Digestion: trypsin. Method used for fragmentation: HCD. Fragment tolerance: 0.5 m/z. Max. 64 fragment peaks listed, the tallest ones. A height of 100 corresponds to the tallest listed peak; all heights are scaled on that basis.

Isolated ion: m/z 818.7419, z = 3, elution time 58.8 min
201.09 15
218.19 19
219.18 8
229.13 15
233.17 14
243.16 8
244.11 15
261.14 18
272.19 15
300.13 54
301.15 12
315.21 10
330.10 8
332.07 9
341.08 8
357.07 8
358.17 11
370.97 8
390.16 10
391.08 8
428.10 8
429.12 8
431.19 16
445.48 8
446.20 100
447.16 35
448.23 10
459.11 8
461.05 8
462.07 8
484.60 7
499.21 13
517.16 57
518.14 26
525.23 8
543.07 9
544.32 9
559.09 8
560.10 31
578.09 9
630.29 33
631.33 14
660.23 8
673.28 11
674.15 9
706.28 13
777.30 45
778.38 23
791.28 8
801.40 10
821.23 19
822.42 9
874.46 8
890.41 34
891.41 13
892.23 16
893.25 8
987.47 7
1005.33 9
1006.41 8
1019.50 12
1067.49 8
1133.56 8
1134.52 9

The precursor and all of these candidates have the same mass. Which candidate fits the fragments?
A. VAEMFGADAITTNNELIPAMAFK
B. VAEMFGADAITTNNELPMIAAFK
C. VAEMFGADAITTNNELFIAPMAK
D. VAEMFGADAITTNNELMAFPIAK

The answer is C, VAEMFGADAITTNNELFIAPMAK.

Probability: 99%
Ion assignments: 201.09 -> y2-NH3, 218.19 -> y2, 272.19 -> a3, 300.13 -> b3, 332.07 -> y3-NH3, 428.10 -> y4-H2O, 431.19 -> b4, 446.20 -> y4, 447.16 -> y4 iso1, 499.21 -> y5-H2O, 517.16 -> y5, 518.14 -> y5 iso1, 560.10 -> b5-H2O, 578.09 -> b5, 630.29 -> y6, 631.33 -> y6 iso1, 706.28 -> b7, 777.30 -> y7, 778.38 -> y7 iso1, 821.23 -> b8, 822.42 -> b8 iso1, 890.41 -> y8, 891.41 -> y8 iso1, 892.23 -> b9, 893.25 -> b9 iso1, 987.47 -> b10-H2O, 1005.33 -> b10, 1006.41 -> b10 iso1, 1019.50 -> y9, 1133.56 -> y10